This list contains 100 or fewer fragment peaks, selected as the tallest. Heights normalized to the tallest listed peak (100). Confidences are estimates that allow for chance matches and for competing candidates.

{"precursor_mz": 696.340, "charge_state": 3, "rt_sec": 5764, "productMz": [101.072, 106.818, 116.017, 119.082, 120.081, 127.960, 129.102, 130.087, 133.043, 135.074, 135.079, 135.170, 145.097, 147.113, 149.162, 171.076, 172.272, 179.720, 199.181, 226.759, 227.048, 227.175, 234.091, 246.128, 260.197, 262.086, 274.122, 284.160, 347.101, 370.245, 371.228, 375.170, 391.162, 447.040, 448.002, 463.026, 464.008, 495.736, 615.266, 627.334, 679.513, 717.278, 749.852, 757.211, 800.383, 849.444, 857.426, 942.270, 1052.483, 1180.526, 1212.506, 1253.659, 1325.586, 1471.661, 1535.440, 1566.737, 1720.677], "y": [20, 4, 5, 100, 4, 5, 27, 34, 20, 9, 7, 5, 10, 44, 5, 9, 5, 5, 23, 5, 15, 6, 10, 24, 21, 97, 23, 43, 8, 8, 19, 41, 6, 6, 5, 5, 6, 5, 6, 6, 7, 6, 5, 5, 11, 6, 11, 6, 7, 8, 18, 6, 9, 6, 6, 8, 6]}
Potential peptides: {"TC[Carbamidomethyl]LIC[Carbamidomethyl]ADTFRAGAFDQLK": "very likely"}
Formula: C90H143N25O28S2; Intensity explained: 46%; Residues whose order the peaks leave open: T1-C2, C5-D7, T8-R10, A11-Q16
Matched peaks: Imm-Q 101.072 | Imm-F 120.081 | y1-H2O+ 129.102 | y1-NH3+ 130.087 | Imm-C(cam) 133.043 | y1+ 147.113 | a2+ 234.091 | y2+ 260.197 | b2+ 262.086 | C[Carbamidomethyl]AD internal 347.101 | y3-H2O+ 370.245 | y3-NH3+ 371.228 | b3+ 375.170 | FDQ internal 391.162 | y11++ 627.334 | y14++ 800.383 | y8+ 849.444 | y11+ 1253.659

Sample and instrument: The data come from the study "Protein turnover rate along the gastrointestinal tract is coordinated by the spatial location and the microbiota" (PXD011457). Species of origin: Mus musculus. Conditions of this sample: fraction: SAX fraction pH 11. Digestion enzyme: trypsin. These are HCD spectra.